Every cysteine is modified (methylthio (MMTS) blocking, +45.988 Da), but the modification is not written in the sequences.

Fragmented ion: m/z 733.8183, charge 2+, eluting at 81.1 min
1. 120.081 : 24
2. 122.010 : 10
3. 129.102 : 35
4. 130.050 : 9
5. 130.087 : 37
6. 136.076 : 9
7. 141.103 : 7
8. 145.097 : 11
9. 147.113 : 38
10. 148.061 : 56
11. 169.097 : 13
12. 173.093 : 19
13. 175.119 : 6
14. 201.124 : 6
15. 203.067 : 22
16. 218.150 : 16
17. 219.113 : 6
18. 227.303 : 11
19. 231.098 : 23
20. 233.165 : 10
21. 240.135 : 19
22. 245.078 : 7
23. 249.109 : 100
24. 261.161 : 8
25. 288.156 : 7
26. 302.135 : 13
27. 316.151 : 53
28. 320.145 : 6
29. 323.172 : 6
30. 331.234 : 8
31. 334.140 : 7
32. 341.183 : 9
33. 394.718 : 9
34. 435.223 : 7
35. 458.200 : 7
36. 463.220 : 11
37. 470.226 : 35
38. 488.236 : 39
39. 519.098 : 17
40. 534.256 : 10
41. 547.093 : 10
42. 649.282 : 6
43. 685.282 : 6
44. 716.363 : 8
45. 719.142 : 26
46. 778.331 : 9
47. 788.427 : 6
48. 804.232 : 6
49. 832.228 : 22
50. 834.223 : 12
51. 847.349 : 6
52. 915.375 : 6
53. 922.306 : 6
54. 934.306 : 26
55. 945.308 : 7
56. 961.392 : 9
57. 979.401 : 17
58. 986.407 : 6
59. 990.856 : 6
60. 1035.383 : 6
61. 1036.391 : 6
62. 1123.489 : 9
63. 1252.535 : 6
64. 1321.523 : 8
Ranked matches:
1. SDLFADESNPAATE | secure, 99%
Modifications: none
Molecular formula: C61H91N15O27
Monoisotopic mass: 1465.6209 Da
Mass error: +0.8 ppm
Matched intensity: 60%
Bonds covered: 10 of 13
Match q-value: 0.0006
Termini: one end was not made by the enzyme
Order taken from the database: S1-D2, S8-N9, P10-A11
Fragment assignments: y(1) (148.061) | y(2) (249.109) | y(3) (320.145) | y(5) (488.236) | b(2) (203.067) | b(3) (316.151) | b(4) (463.220) | b(5) (534.256) | b(6) (649.282) | b(7) (778.331) | b(9) (979.401) | y(1)-H2O (130.050) | y(2)-H2O (231.098) | y(3)-H2O (302.135) | y(5)-H2O (470.226) | y(9)-H2O (915.375) | y(10)-H2O (986.407) | b(8)-H2O (847.349) | b(9)-H2O (961.392) | a(3) (288.156) | a(4) (435.223) | int(PA-CO) (141.103) | int(AT-CO) (145.097) | int(PA) (169.097) | int(AT) (173.093) | int(FA) (219.113) | int(LF-CO) (233.165) | int(PAA) (240.135) | int(DE) (245.078) | int(LF) (261.161) | int(FAD) (334.140) | int(PAAT) (341.183) | imm. F (120.081)

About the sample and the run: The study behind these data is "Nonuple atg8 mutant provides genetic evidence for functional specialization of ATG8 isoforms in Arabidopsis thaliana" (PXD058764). The biological source of the sample is Arabidopsis thaliana. The digestion used trypsin. Acquisition: HCD on Orbitrap Exploris 480.